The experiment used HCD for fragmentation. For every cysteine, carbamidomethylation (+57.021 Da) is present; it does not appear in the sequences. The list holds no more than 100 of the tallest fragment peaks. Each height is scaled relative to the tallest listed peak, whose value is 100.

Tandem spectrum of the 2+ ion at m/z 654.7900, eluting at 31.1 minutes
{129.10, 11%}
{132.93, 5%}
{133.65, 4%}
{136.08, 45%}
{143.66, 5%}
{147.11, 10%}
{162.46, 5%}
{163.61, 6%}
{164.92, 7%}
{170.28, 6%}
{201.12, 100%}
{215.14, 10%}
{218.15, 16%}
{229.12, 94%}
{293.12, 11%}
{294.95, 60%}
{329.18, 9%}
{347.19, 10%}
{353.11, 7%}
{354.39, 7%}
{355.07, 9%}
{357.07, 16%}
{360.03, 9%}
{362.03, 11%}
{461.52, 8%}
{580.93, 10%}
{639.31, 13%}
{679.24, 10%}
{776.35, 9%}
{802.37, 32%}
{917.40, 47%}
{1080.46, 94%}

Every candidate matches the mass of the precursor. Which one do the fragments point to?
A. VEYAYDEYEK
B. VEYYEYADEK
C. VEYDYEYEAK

Answer: C

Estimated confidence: secure, 99%
Fragment assignments: [(129.10, "y1-H2O"), (136.08, "imm Y"), (147.11, "y1"), (201.12, "a2"), (218.15, "y2"), (229.12, "b2"), (293.12, "int. EY"), (329.18, "y3-H2O"), (347.19, "y3"), (639.31, "y5"), (802.37, "y6"), (917.40, "y7"), (1080.46, "y8")]